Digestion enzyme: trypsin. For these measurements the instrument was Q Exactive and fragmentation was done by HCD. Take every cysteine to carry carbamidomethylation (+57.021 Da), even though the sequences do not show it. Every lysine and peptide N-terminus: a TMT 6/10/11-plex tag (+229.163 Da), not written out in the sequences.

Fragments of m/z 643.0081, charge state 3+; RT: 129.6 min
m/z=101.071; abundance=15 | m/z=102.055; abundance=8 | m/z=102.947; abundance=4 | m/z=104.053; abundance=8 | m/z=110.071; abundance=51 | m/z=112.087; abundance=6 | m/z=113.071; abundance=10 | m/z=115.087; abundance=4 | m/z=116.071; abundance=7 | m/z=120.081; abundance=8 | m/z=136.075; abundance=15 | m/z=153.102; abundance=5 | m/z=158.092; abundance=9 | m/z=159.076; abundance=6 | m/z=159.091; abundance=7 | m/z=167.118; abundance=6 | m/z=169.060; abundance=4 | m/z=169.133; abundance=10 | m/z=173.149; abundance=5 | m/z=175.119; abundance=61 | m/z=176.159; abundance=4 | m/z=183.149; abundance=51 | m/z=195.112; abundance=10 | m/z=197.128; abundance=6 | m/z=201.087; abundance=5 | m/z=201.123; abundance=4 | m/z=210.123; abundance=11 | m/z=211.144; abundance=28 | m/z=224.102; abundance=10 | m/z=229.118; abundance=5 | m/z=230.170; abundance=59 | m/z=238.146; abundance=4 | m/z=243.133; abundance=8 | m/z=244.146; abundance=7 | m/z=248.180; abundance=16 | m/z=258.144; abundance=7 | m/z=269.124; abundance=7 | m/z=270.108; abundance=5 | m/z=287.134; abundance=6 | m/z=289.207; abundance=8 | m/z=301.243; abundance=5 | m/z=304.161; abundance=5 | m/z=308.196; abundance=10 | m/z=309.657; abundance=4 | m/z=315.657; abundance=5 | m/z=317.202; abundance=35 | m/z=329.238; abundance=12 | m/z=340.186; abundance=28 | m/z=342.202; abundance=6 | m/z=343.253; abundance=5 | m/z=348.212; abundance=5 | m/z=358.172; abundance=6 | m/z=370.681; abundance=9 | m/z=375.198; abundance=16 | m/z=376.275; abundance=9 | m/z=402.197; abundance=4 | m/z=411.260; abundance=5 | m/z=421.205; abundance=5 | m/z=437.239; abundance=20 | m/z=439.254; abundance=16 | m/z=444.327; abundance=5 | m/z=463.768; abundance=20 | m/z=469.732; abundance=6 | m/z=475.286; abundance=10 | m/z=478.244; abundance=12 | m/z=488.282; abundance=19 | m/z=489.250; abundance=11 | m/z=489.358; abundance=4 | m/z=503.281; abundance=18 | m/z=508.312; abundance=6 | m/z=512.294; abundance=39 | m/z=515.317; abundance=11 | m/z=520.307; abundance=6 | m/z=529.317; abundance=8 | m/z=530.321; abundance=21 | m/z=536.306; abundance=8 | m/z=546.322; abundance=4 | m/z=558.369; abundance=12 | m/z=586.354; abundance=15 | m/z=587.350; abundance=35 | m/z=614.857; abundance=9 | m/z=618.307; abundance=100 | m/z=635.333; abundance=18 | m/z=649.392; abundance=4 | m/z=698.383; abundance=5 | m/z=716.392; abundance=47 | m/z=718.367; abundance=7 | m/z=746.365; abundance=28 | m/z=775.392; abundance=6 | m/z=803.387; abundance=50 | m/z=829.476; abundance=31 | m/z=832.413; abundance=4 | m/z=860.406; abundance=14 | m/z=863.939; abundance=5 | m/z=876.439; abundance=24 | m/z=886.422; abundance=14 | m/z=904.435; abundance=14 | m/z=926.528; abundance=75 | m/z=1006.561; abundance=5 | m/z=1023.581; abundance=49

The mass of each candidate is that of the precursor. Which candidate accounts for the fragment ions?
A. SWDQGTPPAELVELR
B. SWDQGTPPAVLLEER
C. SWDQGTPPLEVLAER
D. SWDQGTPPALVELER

Answer: C

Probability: 99%
Peak annotations:
m/z 175.119: y1
m/z 304.161: y2
m/z 375.198: y3
m/z 488.282: y4
m/z 587.350: y5
m/z 716.392: y6
m/z 829.476: y7
m/z 926.528: y8
m/z 463.768: y8^2
m/z 1023.581: y9
m/z 512.294: y9^2
m/z 437.239: y12^3
m/z 317.202: b1
m/z 503.281: b2
m/z 618.307: b3
m/z 746.365: b4
m/z 803.387: b5
m/z 904.435: b6
m/z 158.092: y1-NH3
m/z 287.134: y2-NH3
m/z 358.172: y3-NH3
m/z 698.383: y6-H2O
m/z 1006.561: y9-NH3
m/z 886.422: b6-H2O
m/z 289.207: a1
m/z 475.286: a2
m/z 718.367: a4
m/z 775.392: a5
m/z 876.439: a6
m/z 159.076: internal GT
m/z 167.118: internal PP-CO
m/z 183.149: internal PL-CO
m/z 195.112: internal PP
m/z 201.087: internal AE
m/z 201.123: internal EV-CO
m/z 211.144: internal PL
m/z 229.118: internal EV
m/z 243.133: internal LE
m/z 308.196: internal PPL
m/z 340.186: internal PLE
m/z 342.202: internal LEV
m/z 439.254: internal PLEV
m/z 536.306: internal PPLEV
m/z 649.392: internal PPLEVL
m/z 101.071: imm Q
m/z 102.055: imm E
m/z 112.087: imm R-NH3
m/z 159.091: imm W
m/z 230.170: cleaved tag